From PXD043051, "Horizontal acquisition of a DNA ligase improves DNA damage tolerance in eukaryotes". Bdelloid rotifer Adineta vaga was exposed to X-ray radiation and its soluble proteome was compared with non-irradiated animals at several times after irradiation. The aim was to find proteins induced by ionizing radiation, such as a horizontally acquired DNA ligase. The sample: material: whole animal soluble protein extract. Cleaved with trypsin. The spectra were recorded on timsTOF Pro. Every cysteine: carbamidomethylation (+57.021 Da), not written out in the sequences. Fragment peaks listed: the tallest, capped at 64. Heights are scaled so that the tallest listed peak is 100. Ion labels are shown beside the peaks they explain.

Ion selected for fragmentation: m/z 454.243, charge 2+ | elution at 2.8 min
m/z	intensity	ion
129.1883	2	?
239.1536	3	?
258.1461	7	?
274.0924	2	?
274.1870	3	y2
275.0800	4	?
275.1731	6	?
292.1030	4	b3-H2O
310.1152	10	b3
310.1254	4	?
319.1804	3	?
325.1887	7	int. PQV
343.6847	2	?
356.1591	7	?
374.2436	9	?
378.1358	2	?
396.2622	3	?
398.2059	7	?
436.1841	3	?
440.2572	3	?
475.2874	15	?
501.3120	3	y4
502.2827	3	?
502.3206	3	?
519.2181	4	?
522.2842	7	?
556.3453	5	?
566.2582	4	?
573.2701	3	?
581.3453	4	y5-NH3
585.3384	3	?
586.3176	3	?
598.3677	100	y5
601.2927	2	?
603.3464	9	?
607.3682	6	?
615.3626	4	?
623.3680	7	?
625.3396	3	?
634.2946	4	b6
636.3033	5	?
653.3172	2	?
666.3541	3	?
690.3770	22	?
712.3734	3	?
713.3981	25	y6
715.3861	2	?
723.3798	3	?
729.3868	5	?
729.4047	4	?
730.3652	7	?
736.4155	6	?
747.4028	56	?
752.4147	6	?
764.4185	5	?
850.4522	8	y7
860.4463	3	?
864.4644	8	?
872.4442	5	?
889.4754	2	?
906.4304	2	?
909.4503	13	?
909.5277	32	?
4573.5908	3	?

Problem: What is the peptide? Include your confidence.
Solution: GHDPQVVR 99%

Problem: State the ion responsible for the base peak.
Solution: The ion y5 gives the peak at m/z 598.3677; it corresponds to the last 5 residues (PQVVR), charge 1+.